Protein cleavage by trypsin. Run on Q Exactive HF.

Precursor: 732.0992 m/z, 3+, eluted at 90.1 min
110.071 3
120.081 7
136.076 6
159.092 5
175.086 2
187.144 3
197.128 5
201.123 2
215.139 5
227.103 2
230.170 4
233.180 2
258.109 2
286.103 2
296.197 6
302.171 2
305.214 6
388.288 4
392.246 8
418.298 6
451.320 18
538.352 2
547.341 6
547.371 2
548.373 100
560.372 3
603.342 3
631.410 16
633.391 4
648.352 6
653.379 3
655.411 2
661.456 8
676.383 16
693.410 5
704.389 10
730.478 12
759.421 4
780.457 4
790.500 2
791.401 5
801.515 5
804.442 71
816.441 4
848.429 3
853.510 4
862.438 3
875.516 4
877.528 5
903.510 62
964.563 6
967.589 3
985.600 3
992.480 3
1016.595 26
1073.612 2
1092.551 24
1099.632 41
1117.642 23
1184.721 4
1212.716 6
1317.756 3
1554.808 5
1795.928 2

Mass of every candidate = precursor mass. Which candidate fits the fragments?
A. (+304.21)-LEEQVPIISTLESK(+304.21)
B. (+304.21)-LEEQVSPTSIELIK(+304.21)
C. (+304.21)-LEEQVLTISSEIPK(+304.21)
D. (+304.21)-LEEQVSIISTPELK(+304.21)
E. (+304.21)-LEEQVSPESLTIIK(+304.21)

(+304.21)-LEEQVLTISSEIPK(+304.21), option C. The number of matched b and y ions is 7 for A, 6 for B, 14 for C, 7 for D and 6 for E.

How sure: 99%
Fragment ions: 451.320 y1; 548.373 y2; 661.456 y3; 790.500 y4; 877.528 y5; 964.563 y6; 418.298 b1; 547.341 b2; 676.383 b3; 804.442 b4; 903.510 b5; 1016.595 b6; 1117.642 b7; 1317.756 b9; 1099.632 b7-H2O; 1212.716 b8-H2O; 875.516 a5; 187.144 internal LT-CO; 197.128 internal LT-H2O; 201.123 internal IS; 215.139 internal LT; 258.109 internal EQ; 302.171 internal TIS; 305.214 intact tag
Apparently also in the isolation window: (+304.21)-SIQFVDWC(+57.02)PTGFK(+304.21) [z=3] - 633.391 b3; 655.411 y3; 780.457 b4; 853.510 y5